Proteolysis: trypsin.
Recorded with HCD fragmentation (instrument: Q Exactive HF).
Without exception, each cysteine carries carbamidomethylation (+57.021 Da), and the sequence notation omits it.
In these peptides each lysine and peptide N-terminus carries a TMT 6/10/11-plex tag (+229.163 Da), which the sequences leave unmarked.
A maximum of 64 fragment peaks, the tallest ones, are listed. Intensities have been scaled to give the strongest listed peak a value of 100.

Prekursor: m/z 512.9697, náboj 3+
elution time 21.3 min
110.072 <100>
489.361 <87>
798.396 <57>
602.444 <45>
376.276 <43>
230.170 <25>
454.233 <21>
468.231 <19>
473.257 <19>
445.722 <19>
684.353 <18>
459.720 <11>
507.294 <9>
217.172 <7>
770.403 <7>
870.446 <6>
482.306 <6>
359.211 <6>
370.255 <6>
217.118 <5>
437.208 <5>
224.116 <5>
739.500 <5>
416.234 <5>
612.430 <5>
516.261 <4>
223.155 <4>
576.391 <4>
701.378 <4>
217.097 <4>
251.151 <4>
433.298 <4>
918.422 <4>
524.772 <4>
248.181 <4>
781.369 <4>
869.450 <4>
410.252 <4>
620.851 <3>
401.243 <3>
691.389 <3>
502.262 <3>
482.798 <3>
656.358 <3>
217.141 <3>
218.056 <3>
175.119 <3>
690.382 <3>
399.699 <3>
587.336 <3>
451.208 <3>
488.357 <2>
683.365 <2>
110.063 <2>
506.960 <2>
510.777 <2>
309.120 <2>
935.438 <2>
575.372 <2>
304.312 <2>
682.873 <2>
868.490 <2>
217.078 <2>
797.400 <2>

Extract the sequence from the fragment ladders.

The precursor at m/z 512.9697, charge 3+, has a neutral mass of 1535.887 Da.

Beginning at water plus a proton (19.018), read the y ions from the C-terminus:
y1 376.276: +357.258 = K(+229.16)
y2 489.361: +113.085 = L/I
y3 602.444: +113.083 = L/I
y4 739.500: +137.056 = H
Taking the last y ion from MH+ leaves 797.39 = unidentified residues

b series, reading in from the N-terminus, initial value a proton (1.007):
b1 359.211: +358.204 = E with the terminal +229.16
b2 416.234: +57.023 = G
b3 473.257: +57.023 = G
b5 684.353: +211.096 = possibly N + P
b6 798.396: +114.043 = N

Together the steps give EGG(211.096 Da)NHLLK, with each open stretch written as its mass. L = Leu or Ile.

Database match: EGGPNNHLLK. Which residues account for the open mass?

211.096 = PN (calculated 211.096)
Its calculated mass is 1535.883 Da, and the precursor gives 1535.887.

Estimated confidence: 99%
Identified fragments: 376.276 y1 +K; 489.361 y2 +L; 602.444 y3 +L; 739.500 y4 +H; 370.255 y4++; 359.211 b1 +E; 416.234 b2 +G; 473.257 b3 +G; 684.353 b5 +PN; 798.396 b6 +N; 468.231 b7++ +H; 524.772 b8++ +L; 781.369 b6-NH3; 918.422 b7-NH3; 459.720 b7-NH3++; 516.261 b8-NH3++; 656.358 a5; 770.403 a6; 506.960 parent-H2O+++; 507.294 parent-NH3+++; 223.155 int(HL-CO); 251.151 int(HL); 110.072 immonium H; 230.170 cleaved tag